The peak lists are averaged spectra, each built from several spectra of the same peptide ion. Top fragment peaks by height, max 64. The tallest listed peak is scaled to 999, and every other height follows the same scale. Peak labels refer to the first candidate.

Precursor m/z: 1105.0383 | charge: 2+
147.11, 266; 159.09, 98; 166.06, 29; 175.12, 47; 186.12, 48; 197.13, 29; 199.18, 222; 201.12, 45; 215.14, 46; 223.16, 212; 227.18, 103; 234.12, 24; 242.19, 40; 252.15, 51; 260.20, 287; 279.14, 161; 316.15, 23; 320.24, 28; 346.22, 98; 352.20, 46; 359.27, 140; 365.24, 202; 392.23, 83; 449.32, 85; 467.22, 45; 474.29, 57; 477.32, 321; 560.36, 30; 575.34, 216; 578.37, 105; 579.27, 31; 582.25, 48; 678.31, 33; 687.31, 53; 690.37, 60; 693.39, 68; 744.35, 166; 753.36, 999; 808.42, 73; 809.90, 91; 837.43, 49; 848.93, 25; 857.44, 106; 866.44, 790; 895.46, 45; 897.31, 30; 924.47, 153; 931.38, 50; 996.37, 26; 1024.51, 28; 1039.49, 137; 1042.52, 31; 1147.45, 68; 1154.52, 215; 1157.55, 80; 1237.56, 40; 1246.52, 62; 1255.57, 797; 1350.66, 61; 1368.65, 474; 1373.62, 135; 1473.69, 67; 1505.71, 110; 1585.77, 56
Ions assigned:
m/z 753.36: y13++
m/z 1255.57: y11+
m/z 866.44: y15++
m/z 1368.65: y12+
m/z 477.32: int IIHL
m/z 260.20: y2+
m/z 147.11: y1+
m/z 199.18: int II-CO
m/z 575.34: y5+
m/z 1154.52: y10+
m/z 744.35: y13-H2O++
m/z 924.47: y8+
m/z 359.27: y3+
m/z 1039.49: y9+
m/z 1505.71: y13+
m/z 857.44: y15-H2O++
m/z 227.18: int II
m/z 809.90: y14++
m/z 690.37: y6+
m/z 474.29: y4+
m/z 837.43: y7+
m/z 215.14: int LT
m/z 352.20: int HLT
m/z 467.22: int HLTD
m/z 242.19: y2-H2O+
m/z 1237.56: y11-H2O+
m/z 678.31: b12-NH3++
m/z 197.13: int LT-H2O
m/z 316.15: int TDV
Possible sequences:
  M[Oxidation]SDKIIHLTDDSFDTDVLK (confidence 99%)
Mods: oxidation on M1
Monoisotopic mass: 2208.0620 Da
Bonds covered: 15 of 18
Protein: Thioredoxin 1 (trxA, P0AA25)

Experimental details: Taxon: Escherichia coli. Precursors were fragmented using HCD.